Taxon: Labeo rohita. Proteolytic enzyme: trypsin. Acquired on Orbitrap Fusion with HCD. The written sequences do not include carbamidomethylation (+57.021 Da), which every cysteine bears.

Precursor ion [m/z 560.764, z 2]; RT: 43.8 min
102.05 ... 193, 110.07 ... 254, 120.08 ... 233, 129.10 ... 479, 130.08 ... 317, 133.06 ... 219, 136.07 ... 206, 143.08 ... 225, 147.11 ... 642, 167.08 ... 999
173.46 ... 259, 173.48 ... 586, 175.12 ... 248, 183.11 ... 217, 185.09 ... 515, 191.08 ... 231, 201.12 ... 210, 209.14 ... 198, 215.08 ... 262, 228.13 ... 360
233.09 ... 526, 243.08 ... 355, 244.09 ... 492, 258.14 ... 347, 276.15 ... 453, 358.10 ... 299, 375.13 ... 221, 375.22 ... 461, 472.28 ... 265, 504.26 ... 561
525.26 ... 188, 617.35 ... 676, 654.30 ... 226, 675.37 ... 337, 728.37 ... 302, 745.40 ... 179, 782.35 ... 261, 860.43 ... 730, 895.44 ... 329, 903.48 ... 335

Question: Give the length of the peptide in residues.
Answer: Its length is 9 residues.

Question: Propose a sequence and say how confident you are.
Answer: EMDQLEVEK
How sure: near certain, 99%

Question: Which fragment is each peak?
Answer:
147.11	y1
276.15	y2
375.22	y3
504.26	y4
617.35	y5
745.40	y6
860.43	y7
129.10	y1-H2O
130.08	y1-NH3
258.14	y2-H2O
728.37	y6-NH3
243.08	b2-H2O
358.10	b3-H2O
102.05	a1
233.09	a2
244.09	DQ internal
375.13	MDQ internal

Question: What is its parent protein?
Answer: Major vault protein (ROHU_029253, A0A498LX76), residues 742 to 750 (not unique: other genes encoding it, 1).

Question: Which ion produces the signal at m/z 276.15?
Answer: At m/z 276.15: y2, corresponding to the last 2 residues (EK), charge 1+.

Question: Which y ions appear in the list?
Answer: y1, y2, y3, y4, y5, y6 and y7.

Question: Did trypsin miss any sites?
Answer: None present.